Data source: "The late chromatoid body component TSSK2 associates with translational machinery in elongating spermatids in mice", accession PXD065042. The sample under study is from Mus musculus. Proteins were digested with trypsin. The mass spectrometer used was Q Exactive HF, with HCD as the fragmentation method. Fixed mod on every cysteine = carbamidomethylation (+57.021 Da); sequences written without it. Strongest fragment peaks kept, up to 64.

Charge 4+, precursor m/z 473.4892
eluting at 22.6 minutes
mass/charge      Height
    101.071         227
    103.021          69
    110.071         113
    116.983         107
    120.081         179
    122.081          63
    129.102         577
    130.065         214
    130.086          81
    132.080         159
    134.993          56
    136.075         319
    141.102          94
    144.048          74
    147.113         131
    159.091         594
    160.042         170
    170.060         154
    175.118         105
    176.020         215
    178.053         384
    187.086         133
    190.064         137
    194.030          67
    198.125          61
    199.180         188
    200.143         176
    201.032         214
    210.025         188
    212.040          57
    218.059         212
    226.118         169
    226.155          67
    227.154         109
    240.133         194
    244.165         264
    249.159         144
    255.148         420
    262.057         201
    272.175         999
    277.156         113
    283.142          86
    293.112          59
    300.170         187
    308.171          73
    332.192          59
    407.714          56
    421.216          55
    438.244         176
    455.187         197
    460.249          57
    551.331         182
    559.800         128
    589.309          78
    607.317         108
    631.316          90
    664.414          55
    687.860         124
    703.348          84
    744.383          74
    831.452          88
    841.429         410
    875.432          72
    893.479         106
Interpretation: GCWILYEKPHFQGQK
Certainty: firm, 99%
Other contenders: none close
Calculated monoisotopic mass: 1889.9247 Da; Precursor error: +1.6 ppm; Share of listed intensity explained: 33%; Backbone bonds with an ion: 9 of 14; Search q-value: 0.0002; Protein: Beta/gamma crystallin domain-containing protein 3 (Crybg3, Q80W49); Protein positions: 367-381; Taxon: Mus musculus; Observed mass: 1889.928 Da; Order not fixed by the main ion series: G1-C2, W3-I4, Y6-K8, G13-Q14
Fragment annotation: 159.091: imm. W, 129.102: y1-H2O, 841.429: y7, 136.075: imm. Y, 101.071: imm. Q, 218.059: b2, 120.081: imm. F, 190.064: a2, 147.113: y1, 687.860: y11^2+, 110.071: imm. H, 607.317: y5, 631.316: y10^2+, 130.086: y1-NH3, 744.383: y6, 332.192: y3, 460.249: y4, 421.216: y7^2+